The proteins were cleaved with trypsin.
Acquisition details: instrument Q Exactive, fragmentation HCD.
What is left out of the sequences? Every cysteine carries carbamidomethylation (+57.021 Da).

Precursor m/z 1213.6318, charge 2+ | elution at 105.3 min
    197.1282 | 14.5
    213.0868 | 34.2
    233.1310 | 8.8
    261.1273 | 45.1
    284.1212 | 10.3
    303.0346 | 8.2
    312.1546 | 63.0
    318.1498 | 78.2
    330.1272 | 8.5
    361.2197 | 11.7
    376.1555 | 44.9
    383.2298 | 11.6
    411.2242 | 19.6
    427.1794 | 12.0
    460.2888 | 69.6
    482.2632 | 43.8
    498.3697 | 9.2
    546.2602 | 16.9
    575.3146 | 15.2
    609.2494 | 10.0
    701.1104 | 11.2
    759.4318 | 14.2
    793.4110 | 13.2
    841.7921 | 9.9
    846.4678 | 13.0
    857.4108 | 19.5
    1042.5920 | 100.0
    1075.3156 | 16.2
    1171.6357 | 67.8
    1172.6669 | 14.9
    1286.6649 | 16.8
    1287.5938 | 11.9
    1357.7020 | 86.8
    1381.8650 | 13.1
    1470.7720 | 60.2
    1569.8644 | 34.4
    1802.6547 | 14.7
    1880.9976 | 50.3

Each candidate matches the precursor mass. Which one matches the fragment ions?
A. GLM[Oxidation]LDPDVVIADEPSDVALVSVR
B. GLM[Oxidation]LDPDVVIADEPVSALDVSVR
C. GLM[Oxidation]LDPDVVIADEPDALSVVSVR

The answer is B. Counting the matched b and y ions gives 12 for A, 15 for B and 12 for C.

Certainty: 99%
Labelled peaks:
ion	m/z
int. PV	197.1282
int. DP	213.0868
int. LM[Oxidation]-28	233.1310
int. LM[Oxidation]	261.1273
int. PDV	312.1546
b3	318.1498
y3	361.2197
int. M[Oxidation]LD	376.1555
int. PDVV	411.2242
y4	460.2888
b5-64	482.2632
b5	546.2602
y5	575.3146
y7	759.4318
b8-64	793.4110
y8	846.4678
b8	857.4108
y10	1042.5920
y11	1171.6357
y12	1286.6649
y13	1357.7020
y14	1470.7720
y15	1569.8644
y18	1880.9976